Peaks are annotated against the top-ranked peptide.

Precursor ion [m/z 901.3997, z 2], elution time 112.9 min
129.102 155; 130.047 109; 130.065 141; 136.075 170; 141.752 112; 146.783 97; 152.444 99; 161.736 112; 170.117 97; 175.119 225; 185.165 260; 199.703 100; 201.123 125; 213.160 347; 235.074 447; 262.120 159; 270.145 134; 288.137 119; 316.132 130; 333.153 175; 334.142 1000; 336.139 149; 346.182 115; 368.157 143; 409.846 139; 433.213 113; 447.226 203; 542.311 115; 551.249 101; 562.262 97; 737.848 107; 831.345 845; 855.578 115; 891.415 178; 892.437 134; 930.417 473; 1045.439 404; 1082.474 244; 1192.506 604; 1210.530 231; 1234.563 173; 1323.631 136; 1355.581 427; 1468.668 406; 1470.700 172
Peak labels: 334.142 = b3, 831.345 = y7, 1192.506 = y10, 930.417 = y8, 235.074 = b2, 1355.581 = y11, 1468.668 = y12, 1045.439 = y9, 213.160 = internal VL, 185.165 = internal VL-CO, 175.119 = y1, 447.226 = b4, 136.075 = immonium Y, 270.145 = b3-CH4SO, 316.132 = b3-H2O
Candidate peptides:
1. M(+15.99)SVLYFDVPEGDEER	very strong
Modifications: oxidation on M1
Calculated monoisotopic mass: 1800.7876 Da
Error: -1.5 ppm
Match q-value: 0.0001
Order not fixed by the main ion series: M1-S2, P9-E14

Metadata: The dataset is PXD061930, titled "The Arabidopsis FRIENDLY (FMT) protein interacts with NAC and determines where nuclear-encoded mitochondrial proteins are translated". The sample comes from Arabidopsis thaliana. Sample details: material: seedlings; time: 8 days growth, 6 h biotin labelling; medium: liquid medium; extract: streptavidin-purified biotinylated proteins, on-bead trypsin digest. Proteolytic enzyme: trypsin. Instrument used: Q Exactive Plus.